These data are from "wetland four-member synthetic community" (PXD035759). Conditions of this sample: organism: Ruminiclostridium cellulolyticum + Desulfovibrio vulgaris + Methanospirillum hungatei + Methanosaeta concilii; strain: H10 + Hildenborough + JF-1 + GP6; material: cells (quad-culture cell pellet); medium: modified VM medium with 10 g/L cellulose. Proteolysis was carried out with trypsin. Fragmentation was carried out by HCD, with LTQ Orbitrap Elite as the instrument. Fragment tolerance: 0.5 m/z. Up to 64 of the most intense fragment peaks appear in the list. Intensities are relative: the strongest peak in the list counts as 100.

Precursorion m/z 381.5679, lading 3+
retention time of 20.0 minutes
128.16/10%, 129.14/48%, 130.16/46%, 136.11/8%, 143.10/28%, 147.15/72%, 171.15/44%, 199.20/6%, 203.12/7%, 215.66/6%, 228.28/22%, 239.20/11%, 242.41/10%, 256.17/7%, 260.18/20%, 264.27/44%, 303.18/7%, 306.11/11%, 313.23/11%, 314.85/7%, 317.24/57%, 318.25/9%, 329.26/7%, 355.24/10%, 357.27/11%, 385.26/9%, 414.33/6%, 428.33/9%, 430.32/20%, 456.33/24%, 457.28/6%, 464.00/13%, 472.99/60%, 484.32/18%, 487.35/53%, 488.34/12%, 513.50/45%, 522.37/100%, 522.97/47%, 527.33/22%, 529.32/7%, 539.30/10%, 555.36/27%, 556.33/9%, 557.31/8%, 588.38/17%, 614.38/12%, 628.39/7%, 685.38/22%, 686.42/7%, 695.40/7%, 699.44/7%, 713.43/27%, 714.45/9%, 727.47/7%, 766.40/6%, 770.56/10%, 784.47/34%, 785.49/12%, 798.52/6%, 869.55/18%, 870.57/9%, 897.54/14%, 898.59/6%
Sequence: VVREATGLGLK (99%)
PTMs: none; Chemical formula: C50H91N15O15; Precursor mass error: -0.0 ppm; From protein: Large ribosomal subunit protein bL12 (rplL, B8I5N1); Measured neutral mass: 1141.682 Da; Order taken from the database: none
Explained peaks:
128.16/10% n/a, 129.14/48% y1-18, 130.16/46% n/a, 136.11/8% n/a, 143.10/28% n/a, 147.15/72% y1, 171.15/44% a2, 199.20/6% b2, 203.12/7% n/a, 215.66/6% y4^2, 228.28/22% n/a, 239.20/11% n/a, 242.41/10% n/a, 256.17/7% n/a, 260.18/20% y2, 264.27/44% n/a, 303.18/7% n/a, 306.11/11% n/a, 313.23/11% n/a, 314.85/7% n/a, 317.24/57% y3, 318.25/9% n/a, 329.26/7% n/a, 355.24/10% b3, 357.27/11% b7^2, 385.26/9% n/a, 414.33/6% n/a, 428.33/9% n/a, 430.32/20% y4, 456.33/24% a4, 457.28/6% n/a, 464.00/13% y9-18^2, 472.99/60% y9^2, 484.32/18% b4, 487.35/53% y5, 488.34/12% y5 M+1, 513.50/45% y10-18^2, 522.37/100% y10^2, 522.97/47% n/a, 527.33/22% n/a, 529.32/7% n/a, 539.30/10% n/a, 555.36/27% b5, 556.33/9% b5 M+1, 557.31/8% n/a, 588.38/17% y6, 614.38/12% n/a, 628.39/7% n/a, 685.38/22% n/a, 686.42/7% n/a, 695.40/7% b7-18, 699.44/7% n/a, 713.43/27% b7, 714.45/9% b7 M+1, 727.47/7% n/a, 766.40/6% n/a, 770.56/10% n/a, 784.47/34% n/a, 785.49/12% n/a, 798.52/6% n/a, 869.55/18% n/a, 870.57/9% n/a, 897.54/14% n/a, 898.59/6% n/a